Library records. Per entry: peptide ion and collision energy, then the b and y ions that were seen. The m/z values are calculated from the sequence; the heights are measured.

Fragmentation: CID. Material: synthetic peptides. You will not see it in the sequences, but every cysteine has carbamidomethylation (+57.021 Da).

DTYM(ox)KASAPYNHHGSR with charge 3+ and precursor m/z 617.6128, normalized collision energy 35
228.619 ... 91 <y4 2+>
297.149 ... 91 <y5 2+>
319.172 ... 227 <y3>
354.170 ... 91 <y6 2+>
380.145 ... 45 <b3>
456.231 ... 455 <y4>
484.228 ... 818 <y8 2+>
491.221 ... 182 <b9 2+>
519.747 ... 273 <y9 2+>
527.181 ... 136 <b4>
563.263 ... 545 <y10 2+>
572.753 ... 91 <b10 2+>
593.290 ... 273 <y5>
598.781 ... 1000 <y11 2+>
655.276 ... 91 <b5>
662.829 ... 409 <y12 2+>
698.304 ... 182 <b12 2+>
707.333 ... 182 <y6>
726.313 ... 91 <b6>
736.347 ... 318 <y13 2+>
766.833 ... 182 <b13 2+>
795.344 ... 273 <b14 2+>
813.345 ... 45 <b7>
817.878 ... 273 <y14 2+>
838.860 ... 45 <b15 2+>
870.397 ... 91 <y7>
884.382 ... 182 <b8>
967.449 ... 136 <y8>

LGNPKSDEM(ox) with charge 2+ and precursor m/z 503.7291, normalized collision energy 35
166.053 ... 190 <y1>
171.113 ... 70 <b2>
285.156 ... 260 <b3>
295.096 ... 50 <y2>
361.655 ... 30 <y6 2+>
382.208 ... 60 <b4>
410.123 ... 180 <y3>
418.676 ... 620 <y7 2+>
421.206 ... 50 <b8 2+>
447.187 ... 50 <y8 2+>
497.155 ... 90 <y4>
625.250 ... 40 <y5>
712.362 ... 170 <b7>
722.303 ... 1000 <y6>
836.345 ... 190 <y7>
841.405 ... 540 <b8>
893.367 ... 110 <y8>

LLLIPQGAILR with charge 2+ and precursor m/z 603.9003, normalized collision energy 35
227.175 ... 100 <b2>
288.203 ... 20 <y2>
340.259 ... 320 <b3>
377.732 ... 80 <y7 2+>
401.287 ... 20 <y3>
434.274 ... 60 <y8 2+>
453.344 ... 320 <b4>
472.324 ... 50 <y4>
490.816 ... 50 <y9 2+>
529.346 ... 20 <y5>
547.358 ... 20 <y10 2+>
550.396 ... 10 <b5>
754.457 ... 1000 <y7>
806.513 ... 20 <b8>
867.541 ... 90 <y8>
919.598 ... 10 <b9>
980.625 ... 100 <y9>